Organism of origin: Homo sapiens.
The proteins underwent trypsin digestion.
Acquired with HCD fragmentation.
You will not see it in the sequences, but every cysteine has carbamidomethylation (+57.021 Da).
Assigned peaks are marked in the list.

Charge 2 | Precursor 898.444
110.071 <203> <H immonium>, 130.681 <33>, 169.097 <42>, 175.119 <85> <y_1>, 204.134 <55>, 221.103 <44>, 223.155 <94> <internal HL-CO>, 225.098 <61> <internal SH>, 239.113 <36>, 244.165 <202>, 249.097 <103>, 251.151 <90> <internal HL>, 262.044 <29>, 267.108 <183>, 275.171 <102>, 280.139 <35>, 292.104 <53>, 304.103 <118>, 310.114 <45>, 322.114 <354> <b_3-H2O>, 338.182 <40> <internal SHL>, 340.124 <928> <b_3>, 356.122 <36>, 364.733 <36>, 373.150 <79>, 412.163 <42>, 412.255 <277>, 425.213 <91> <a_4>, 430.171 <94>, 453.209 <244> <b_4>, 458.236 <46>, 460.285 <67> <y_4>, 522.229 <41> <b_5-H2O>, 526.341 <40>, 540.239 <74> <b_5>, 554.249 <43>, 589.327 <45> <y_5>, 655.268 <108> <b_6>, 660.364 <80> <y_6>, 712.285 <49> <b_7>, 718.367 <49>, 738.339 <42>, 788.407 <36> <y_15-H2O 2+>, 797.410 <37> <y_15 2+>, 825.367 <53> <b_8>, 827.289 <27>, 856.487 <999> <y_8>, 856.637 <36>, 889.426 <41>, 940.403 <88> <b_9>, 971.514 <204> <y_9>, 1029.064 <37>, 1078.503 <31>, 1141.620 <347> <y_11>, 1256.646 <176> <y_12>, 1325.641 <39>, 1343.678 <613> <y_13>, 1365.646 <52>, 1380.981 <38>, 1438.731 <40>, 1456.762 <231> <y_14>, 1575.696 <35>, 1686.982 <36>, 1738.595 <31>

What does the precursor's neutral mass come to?
M = (m/z − 1.00728) × 2 = 1794.873 Da.

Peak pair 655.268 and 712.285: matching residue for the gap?
The step is 57.017; glycine (G) has residue mass 57.021 and matches it.

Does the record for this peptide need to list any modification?
Yes, the peptide is modified: deamidation on N6.

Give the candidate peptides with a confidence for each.
  DSHLSN(deam)GLDPVAETAIR [99%]

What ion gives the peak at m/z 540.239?
For m/z 540.239, the assignment is b_5: the first 5 residues (DSHLS), charge 1+.

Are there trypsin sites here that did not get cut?
No.

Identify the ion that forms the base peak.
What appears at m/z 856.487 is y_8, namely the last 8 residues (PVAETAIR), charge 1+.

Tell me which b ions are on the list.
b3, b4, b5, b6, b7, b8 and b9.